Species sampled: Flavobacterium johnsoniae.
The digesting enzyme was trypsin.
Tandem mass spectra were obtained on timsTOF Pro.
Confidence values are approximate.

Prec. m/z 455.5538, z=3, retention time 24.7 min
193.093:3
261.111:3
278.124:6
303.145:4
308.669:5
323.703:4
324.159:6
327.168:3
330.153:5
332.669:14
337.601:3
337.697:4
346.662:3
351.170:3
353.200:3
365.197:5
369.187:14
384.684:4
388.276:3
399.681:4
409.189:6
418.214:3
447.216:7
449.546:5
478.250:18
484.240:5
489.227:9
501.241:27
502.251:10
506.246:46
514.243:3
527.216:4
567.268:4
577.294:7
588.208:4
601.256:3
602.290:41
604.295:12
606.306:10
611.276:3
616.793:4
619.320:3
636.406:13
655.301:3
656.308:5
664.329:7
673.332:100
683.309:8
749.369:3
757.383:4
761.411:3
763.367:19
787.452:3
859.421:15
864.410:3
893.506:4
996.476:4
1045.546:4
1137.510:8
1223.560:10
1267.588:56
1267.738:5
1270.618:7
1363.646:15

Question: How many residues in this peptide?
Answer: It contains 10 residues.

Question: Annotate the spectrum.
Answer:
| m/z | ion |
|---|---|
| 346.66 | b5 2+ |
| 369.19 | b3 |
| 449.55 | prec-H2O 3+ |
| 478.25 | a4 |
| 489.23 | b4-NH3 |
| 501.24 | y3 |
| 506.25 | b4 |
| 514.24 | b8 2+ |
| 602.29 | y4 |
| 656.31 | y5-NH3 |
| 673.33 | y5 |
| 763.37 | b6 |
| 859.42 | y6 |
| 864.41 | b7 |
| 996.48 | y7 |
| 1267.59 | y9 |

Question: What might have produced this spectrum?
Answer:
- PDRHWATYYR (0.99)

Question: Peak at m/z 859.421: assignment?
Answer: It is y6 at m/z 859.421: the last 6 residues (WATYYR), charge 1+.

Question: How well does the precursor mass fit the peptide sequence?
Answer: From the calculated m/z, 455.5547, an error of -1.9 ppm follows.